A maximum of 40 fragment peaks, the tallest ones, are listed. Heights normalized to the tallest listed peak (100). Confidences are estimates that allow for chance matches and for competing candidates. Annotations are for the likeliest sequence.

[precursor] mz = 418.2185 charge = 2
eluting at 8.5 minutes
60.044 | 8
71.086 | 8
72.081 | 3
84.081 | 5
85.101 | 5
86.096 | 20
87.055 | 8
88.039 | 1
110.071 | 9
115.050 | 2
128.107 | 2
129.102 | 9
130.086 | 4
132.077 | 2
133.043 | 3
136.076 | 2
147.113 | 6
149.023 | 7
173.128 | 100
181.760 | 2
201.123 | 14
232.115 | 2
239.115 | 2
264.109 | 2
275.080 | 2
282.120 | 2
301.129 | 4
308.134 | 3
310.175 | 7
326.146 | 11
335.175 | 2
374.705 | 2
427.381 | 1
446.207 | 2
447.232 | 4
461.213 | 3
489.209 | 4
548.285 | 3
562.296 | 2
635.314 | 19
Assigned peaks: [(147.113, "y1"), (310.175, "y2"), (447.232, "y3"), (548.285, "y4"), (635.314, "y5"), (374.705, "y6++"), (201.123, "b2"), (129.102, "y1-H2O"), (130.086, "y1-NH3"), (60.044, "a1"), (173.128, "a2"), (239.115, "TH internal"), (301.129, "HY internal"), (308.134, "STH-H2O internal"), (326.146, "STH internal"), (489.209, "STHY internal"), (84.081, "imm K-NH3"), (86.096, "imm L/I"), (110.071, "imm H"), (136.076, "imm Y")]
What it could be: {"SLSTHYK": "near certain"}
Chemical formula: C37H58N10O12
Monoisotopic mass: 834.4236 Da
Mass error: -1.3 ppm
Bonds covered: 6 of 6
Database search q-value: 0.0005
Stretches of unproven order: none

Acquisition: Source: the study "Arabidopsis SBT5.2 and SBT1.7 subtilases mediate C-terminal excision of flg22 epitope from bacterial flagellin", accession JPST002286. Conditions of this sample: organism: Arabidopsis thaliana; strain: Columbia; material: native 2D gel piece of submerged culture medium; genotype: wild type; medium: B5 liquid medium with 1% sucrose; extract: in-gel Lys-C/trypsin digest; in-gel activity: highest active spot. Proteolysis was carried out with trypsin. For these measurements the instrument was Q Exactive and fragmentation was done by HCD.